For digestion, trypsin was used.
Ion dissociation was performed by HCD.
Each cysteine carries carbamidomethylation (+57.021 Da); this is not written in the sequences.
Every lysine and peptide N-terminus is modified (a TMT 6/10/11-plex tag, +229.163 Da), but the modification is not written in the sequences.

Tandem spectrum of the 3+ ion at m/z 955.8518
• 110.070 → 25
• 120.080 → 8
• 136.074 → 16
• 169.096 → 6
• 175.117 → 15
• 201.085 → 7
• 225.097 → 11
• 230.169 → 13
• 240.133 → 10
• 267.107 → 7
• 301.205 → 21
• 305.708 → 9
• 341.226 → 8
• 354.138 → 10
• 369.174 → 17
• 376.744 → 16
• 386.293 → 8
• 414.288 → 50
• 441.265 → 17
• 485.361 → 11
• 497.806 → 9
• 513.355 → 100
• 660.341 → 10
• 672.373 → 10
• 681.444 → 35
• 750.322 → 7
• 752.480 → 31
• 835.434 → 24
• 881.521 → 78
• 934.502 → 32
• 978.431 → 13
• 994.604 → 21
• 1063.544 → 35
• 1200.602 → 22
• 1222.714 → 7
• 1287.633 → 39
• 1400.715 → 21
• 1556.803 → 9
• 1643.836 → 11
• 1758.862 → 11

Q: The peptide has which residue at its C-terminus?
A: That is arginine (R).

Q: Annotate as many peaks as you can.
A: y1 = 175.117, y5 = 672.373, y6 = 835.434, y7 = 934.502, y8 = 1063.544, y9 = 1200.602, y10 = 1287.633, y11 = 1400.715, y13 = 1556.803, y14 = 1643.836, y15 = 1758.862, b1 = 301.205, b2 = 414.288, b3 = 513.355, b5 = 681.444, b6 = 752.480, b7 = 881.521, b8 = 994.604, b10 = 1222.714, a2 = 386.293, a3 = 485.361, PA internal = 169.096, AE internal = 201.085, SH internal = 225.097, PAA internal = 240.133, HE internal = 267.107, SHE internal = 354.138, PAAE internal = 369.174, immonium H = 110.070, immonium Y = 136.074, tag ion = 230.169

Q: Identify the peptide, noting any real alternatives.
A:
* ALVPAAELLDSGVISHEVYQQLQR, probability 0.99